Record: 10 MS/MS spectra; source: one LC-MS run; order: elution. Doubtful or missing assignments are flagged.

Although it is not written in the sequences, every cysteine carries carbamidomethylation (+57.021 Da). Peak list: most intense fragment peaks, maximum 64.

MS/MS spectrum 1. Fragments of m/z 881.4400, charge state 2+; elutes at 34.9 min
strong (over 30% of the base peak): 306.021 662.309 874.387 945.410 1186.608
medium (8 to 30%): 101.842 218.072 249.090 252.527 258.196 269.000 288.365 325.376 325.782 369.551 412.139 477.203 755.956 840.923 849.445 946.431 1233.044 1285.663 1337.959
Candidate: M[Oxidation]TEVVLKAPDSSPESR
Est. probability: 0.90
Fragment matches: b2 249.090; b4 477.203; y6 662.309; y8 874.387; y9 945.410; y11 1186.608; y12 1285.663

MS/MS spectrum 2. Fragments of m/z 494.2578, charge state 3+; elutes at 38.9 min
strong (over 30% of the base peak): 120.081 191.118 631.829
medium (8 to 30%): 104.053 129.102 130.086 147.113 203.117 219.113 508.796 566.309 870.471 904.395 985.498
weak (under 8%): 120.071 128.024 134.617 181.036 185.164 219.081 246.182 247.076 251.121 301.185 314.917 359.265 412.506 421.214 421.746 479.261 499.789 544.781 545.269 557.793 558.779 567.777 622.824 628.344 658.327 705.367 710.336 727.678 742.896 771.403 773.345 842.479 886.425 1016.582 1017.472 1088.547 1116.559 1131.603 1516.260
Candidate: AFMDGSNRKDLVK
Est. probability: 0.99
Fragment matches: Imm-M 104.053; Imm-F 120.081; y1-H2O 129.102; y1-NH3 130.086; y1 147.113; a2 191.118; internal MD-CO 219.081; b2 219.113; y2 246.182; internal MD 247.076; y3 359.265; y9-H2O++ 499.789; y9++ 508.796; y10-NH3++ 557.793; y10++ 566.309; y11-H2O++ 622.824; y11++ 631.829; y12++ 705.367; y9 1016.582; y10 1131.603

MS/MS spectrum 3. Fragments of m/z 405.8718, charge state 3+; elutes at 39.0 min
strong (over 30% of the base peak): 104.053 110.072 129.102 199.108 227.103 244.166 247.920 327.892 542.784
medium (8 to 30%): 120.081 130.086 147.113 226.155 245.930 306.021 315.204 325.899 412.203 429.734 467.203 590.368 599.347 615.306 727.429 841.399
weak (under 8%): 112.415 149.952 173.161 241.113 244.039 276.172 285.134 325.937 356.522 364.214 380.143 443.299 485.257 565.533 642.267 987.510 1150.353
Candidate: MPEMHFKAPK
Est. probability: 0.99
Fragment matches: Imm-M 104.053; Imm-H 110.072; Imm-F 120.081; y1-H2O 129.102; y1-NH3 130.086; y1 147.113; internal PE-CO 199.108; y2-H2O 226.155; internal PE 227.103; y2 244.166; internal FK 276.172; internal HF 285.134; y3 315.204; y6++ 364.214; y7++ 429.734; y4 443.299; y8-H2O++ 485.257; y9++ 542.784; y5 590.368; internal PEMHF 642.267; y6 727.429; y8 987.510

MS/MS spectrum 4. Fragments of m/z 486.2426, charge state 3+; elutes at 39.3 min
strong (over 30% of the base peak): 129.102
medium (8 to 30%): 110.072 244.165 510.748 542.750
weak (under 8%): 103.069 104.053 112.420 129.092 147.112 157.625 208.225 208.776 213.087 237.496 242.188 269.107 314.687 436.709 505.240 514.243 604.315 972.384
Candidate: LKMPDMHVNM[Oxidation]PK
Est. probability: 0.95
Fragment matches: Imm-M 104.053; Imm-H 110.072; y1-H2O 129.102; y1 147.112; b2 242.188; y2 244.165; y7++ 436.709; y4 505.240; y9-CH4SO++ 510.748; y9++ 542.750; y5 604.315

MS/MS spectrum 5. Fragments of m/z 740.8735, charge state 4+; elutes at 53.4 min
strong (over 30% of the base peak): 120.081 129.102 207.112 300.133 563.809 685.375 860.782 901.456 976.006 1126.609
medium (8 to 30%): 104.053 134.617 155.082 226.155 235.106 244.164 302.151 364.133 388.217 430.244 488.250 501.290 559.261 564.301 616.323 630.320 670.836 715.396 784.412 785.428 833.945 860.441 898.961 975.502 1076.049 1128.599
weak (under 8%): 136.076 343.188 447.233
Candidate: FSM[Oxidation]PGFKAEGPEVDVNLPKADVDISGPK
Est. probability: 0.90
Fragment matches: Imm-M 104.053; Imm-F 120.081; y1-H2O 129.102; internal PG 155.082; a2 207.112; y2-H2O 226.155; b2 235.106; y2 244.164; internal PGF 302.151; b3-H2O 364.133; y4 388.217; internal PGFK 430.244; y5 501.290; y11++ 563.809; y6 616.323; internal PGFKAE 630.320; y7 715.396; y15++ 784.412; y16++ 833.945; y25+++ 860.441; y25+++ 13C 860.782; y9 901.456; y19++ 975.502; y19++ 13C 976.006; y11 1126.609

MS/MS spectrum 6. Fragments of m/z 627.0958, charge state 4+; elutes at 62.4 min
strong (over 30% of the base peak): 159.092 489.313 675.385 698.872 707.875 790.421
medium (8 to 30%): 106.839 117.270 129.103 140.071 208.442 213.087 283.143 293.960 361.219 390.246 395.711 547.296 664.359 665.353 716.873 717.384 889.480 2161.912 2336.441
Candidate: ETIINHRLPAAESLAVDWVSRK
Est. probability: 0.90
Fragment matches: Imm-W 159.092; b2-H2O 213.087; y3 390.246; y6++ 395.711; y4 489.313; b12-H2O++ 664.359; y5 675.385; b13-H2O++ 707.875; b13++ 716.873; y6 790.421; y7 889.480

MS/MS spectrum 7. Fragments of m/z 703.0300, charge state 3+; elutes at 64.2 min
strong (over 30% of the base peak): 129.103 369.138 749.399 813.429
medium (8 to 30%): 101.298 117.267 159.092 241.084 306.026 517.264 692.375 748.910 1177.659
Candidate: [Gln->pyro-Glu]-QEQLELTLGRVEDFYRK
Est. probability: 0.90
Fragment matches: y1-H2O 129.103; b2 241.084; b3 369.138; y11++ 692.375; y12++ 748.910; y13++ 813.429

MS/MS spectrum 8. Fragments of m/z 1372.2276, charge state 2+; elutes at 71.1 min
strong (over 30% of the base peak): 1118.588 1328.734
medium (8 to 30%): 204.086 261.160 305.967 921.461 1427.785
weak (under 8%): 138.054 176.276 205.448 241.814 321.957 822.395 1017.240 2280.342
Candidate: LFYAPAAGGPEELVPIPGNTNYAILR
Est. probability: 0.60
Fragment matches: b2 261.160; y10 1118.588; y12 1328.734; y13 1427.785

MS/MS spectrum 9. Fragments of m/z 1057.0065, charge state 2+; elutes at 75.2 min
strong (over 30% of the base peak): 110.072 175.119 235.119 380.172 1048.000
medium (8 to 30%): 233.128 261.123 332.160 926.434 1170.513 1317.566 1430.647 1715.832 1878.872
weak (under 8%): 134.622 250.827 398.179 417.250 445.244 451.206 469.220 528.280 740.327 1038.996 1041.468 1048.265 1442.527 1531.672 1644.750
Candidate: HPYALTLFEDSVYWTDR
Est. probability: 0.99
Fragment matches: Imm-H 110.072; y1 175.119; internal PY-CO 233.128; b2 235.119; internal PY 261.123; internal PYA 332.160; b3-H2O 380.172; b3 398.179; internal PYAL 445.244; b4-H2O 451.206; b4 469.220; y5 740.327; y7 926.434; y8 1041.468; parent-H2O++ 1048.000; y9 1170.513; y10 1317.566; y11 1430.647; y14 1715.832; y15 1878.872

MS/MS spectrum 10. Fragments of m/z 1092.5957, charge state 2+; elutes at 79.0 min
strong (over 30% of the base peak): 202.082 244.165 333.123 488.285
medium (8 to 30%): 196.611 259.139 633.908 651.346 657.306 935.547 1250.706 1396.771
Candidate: SNMIQTIFTTIGLLYPFPK
Est. probability: 0.90
Fragment matches: b2 202.082; y2 244.165; b3 333.123; y4 488.285; y5 651.346; b6-H2O 657.306; y12 1396.771

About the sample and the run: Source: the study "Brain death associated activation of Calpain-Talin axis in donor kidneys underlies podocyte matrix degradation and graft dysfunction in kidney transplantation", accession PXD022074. Taxonomy: Homo sapiens. Sample details: run type: fraction series; material: kidney cortex biopsy, pooled; fraction: gel slice 01. Proteins were proteolysed with trypsin. The spectra were recorded on Q Exactive HF.